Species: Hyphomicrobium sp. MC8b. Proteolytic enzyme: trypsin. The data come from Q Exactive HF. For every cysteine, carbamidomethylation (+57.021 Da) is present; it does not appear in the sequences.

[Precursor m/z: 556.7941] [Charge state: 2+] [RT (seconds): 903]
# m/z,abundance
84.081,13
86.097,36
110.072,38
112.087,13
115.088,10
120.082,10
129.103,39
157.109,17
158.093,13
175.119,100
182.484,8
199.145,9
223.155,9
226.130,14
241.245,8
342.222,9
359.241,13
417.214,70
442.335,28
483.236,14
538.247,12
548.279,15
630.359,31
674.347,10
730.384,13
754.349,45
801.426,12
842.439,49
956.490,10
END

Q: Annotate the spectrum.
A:
m/z 175.119: y1
m/z 359.241: y3
m/z 630.359: y6
m/z 842.439: y8
m/z 956.490: y9
m/z 483.236: b4
m/z 754.349: b7
m/z 157.109: y1-H2O
m/z 158.093: y1-NH3
m/z 548.279: p-NH3++
m/z 86.097: immonium L/I
m/z 112.087: immonium R-NH3

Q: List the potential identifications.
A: RNPDAAELAR (99%)

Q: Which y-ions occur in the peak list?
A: y1, y3, y6, y8 and y9.